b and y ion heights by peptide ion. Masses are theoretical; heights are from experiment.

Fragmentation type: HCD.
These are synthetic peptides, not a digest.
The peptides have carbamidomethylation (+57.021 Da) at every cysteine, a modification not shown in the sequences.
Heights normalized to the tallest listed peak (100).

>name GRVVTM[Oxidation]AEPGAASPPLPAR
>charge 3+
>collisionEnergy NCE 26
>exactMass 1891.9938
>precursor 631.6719
#,Mass,Height,Ion
1,172.108,2,y3(2+)
2,175.119,2,y1
3,277.176,3,y5(2+)
4,325.703,60,y6(2+)
5,330.679,5,b6(2+)
6,343.209,8,y3
7,366.197,11,b7(2+)
8,369.219,6,y7(2+)
9,412.267,4,b4
10,430.718,14,b8(2+)
11,456.293,1,y4
12,479.245,3,b9(2+)
13,507.755,7,b10(2+)
14,513.314,4,b5
15,517.293,71,y11(2+)
16,543.274,20,b11(2+)
17,553.346,26,y5
18,578.793,20,b12(2+)
19,622.309,14,b13(2+)
20,650.398,100,y6
21,660.350,11,b6
22,670.835,2,b14(2+)
23,731.387,18,b7
24,737.430,38,y7
25,808.468,21,y8
26,860.429,82,b8
27,879.505,5,y9
28,936.526,8,y10
29,1014.504,4,b10
30,1033.579,41,y11
31,1085.541,6,b11
32,1156.578,7,b12
33,1243.610,12,b13

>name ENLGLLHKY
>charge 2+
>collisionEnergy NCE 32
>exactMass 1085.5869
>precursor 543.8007
#,Mass,Height,Ion
1,182.081,13,y1
2,244.093,78,b2
3,310.176,60,y2
4,337.205,3,y5(2+)
5,357.177,6,b3
6,365.716,10,y6(2+)
7,414.198,4,b4
8,422.258,24,y7(2+)
9,447.235,69,y3
10,453.264,9,b8(2+)
11,479.279,10,y8(2+)
12,527.282,5,b5
13,560.319,41,y4
14,673.403,18,y5
15,730.425,100,y6
16,777.425,4,b7
17,843.509,40,y7
18,905.520,5,b8
19,957.552,5,y8

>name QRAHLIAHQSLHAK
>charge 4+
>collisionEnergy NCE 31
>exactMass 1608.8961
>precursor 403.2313
#,Mass,Height,Ion
1,147.113,34,y1
2,178.108,3,y3(2+)
3,218.150,34,y2
4,247.135,42,b4(2+)
5,278.166,1,y5(2+)
6,285.167,9,b2
7,303.677,39,b5(2+)
8,309.847,15,b8(3+)
9,342.195,5,y6(2+)
10,352.533,11,b9(3+)
11,355.209,32,y3
12,356.204,18,b3
13,360.219,23,b6(2+)
14,373.221,2,y10(3+)
15,381.544,13,b10(3+)
16,395.738,27,b7(2+)
17,410.725,34,y7(2+)
18,418.907,2,y11(3+)
19,419.239,3,b11(3+)
20,446.243,27,y8(2+)
21,464.267,23,b8(2+)
22,464.925,8,b12(3+)
23,468.293,14,y4
24,488.604,6,b13(3+)
25,493.263,100,b4
26,502.785,20,y9(2+)
27,528.297,18,b9(2+)
28,555.325,41,y5
29,559.327,9,y10(2+)
30,571.812,26,b10(2+)
31,606.347,33,b5
32,628.355,13,b11(2+)
33,683.383,20,y6
34,719.431,16,b6
35,790.468,40,b7
36,820.442,7,y7
37,891.480,5,y8
38,927.527,2,b8

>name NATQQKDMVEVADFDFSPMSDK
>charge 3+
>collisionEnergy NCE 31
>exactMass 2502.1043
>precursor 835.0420
#,Mass,Height,Ion
1,147.113,32,y1
2,186.087,24,b2
3,349.172,30,y3
4,393.691,10,b7(2+)
5,508.745,11,b9(2+)
6,543.252,16,b5
7,573.266,38,b10(2+)
8,577.265,100,y5
9,664.297,42,y6
10,786.374,22,b7
11,811.365,36,y7
12,917.415,36,b8
13,926.392,41,y8
14,1016.483,26,b9
15,1073.461,28,y9
16,1145.526,42,b10
17,1188.488,40,y10
18,1259.525,38,y11
19,1358.593,12,y12

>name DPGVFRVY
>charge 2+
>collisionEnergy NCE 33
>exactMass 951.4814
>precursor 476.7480
#,Mass,Height,Ion
1,182.081,7,y1
2,213.087,24,b2
3,270.108,33,b3
4,281.150,3,y2
5,336.677,2,b6(2+)
6,369.177,4,b4
7,386.211,4,b7(2+)
8,419.235,28,y7(2+)
9,437.251,10,y3
10,584.319,82,y4
11,672.346,2,b6
12,683.388,24,y5
13,740.409,100,y6
14,837.462,3,y7

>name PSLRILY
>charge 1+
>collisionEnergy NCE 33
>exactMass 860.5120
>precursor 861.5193
#,Mass,Height,Ion
1,182.081,5,y1
2,185.092,13,b2
3,298.176,9,b3
4,454.277,100,b4
5,564.350,5,y4
6,567.361,27,b5
7,677.434,11,y5
8,680.445,62,b6
9,764.466,4,y6

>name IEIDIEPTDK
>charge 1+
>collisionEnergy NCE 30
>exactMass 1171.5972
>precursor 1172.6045
#,Mass,Height,Ion
1,147.113,3,y1
2,243.134,17,b2
3,262.140,8,y2
4,356.218,4,b3
5,363.187,8,y3
6,460.240,100,y4
7,471.245,35,b4
8,584.329,4,b5
9,589.283,13,y5
10,702.367,11,y6
11,713.372,4,b6
12,817.394,7,y7
13,930.478,5,y8
14,1026.499,3,b9

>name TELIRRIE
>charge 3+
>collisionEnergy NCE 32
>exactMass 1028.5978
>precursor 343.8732
#,Mass,Height,Ion
1,148.060,6,y1
2,231.098,4,b2
3,261.145,3,y2
4,287.177,28,y4(2+)
5,343.719,41,y5(2+)
6,400.261,100,y6(2+)
7,417.246,8,y3
8,441.780,3,b7(2+)
9,464.782,78,y7(2+)